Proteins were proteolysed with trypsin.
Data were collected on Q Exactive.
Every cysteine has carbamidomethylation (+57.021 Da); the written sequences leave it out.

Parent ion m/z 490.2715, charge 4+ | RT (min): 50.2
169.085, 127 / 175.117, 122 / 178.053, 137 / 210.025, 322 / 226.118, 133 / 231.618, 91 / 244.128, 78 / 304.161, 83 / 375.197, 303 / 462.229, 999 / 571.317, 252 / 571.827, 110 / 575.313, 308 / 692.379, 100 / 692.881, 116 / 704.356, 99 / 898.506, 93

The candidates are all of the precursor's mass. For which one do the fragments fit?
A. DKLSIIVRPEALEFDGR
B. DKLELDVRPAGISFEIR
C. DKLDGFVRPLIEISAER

C.

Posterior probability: 0.99
Ion assignments:
175.12 → y1+
304.16 → y2+
375.20 → y3+
462.23 → y4+
231.62 → y4++
575.31 → y5+
704.36 → y6+
244.13 → b2+
571.32 → b10++
692.38 → b12++
226.12 → b2-H2O+
692.88 → b12++ M+1